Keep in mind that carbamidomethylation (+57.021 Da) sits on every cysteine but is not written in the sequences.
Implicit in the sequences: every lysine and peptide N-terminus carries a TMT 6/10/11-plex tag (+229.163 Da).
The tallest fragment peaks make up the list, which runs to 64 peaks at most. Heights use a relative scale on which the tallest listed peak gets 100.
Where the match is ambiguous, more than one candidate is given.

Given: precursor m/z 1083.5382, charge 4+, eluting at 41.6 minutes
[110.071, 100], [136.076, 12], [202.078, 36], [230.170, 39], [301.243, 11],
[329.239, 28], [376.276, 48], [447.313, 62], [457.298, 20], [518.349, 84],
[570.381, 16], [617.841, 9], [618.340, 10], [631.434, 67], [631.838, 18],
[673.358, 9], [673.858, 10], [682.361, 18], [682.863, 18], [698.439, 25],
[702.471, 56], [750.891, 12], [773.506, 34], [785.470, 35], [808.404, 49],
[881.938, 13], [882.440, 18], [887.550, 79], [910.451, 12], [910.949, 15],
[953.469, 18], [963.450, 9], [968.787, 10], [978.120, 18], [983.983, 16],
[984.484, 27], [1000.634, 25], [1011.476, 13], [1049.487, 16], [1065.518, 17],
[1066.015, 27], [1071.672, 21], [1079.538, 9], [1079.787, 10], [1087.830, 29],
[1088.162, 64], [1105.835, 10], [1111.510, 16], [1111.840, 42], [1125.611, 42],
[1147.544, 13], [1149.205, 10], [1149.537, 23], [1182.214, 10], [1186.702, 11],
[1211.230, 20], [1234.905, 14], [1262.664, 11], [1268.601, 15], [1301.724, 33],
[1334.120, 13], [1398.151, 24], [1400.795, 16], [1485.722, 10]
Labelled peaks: none made
Peptide matches: no confident match

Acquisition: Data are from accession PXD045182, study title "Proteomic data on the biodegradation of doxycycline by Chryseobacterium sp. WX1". Organism: Chryseobacterium sp. P567. The digesting enzyme was trypsin. Instrument: Orbitrap Exploris 480, HCD.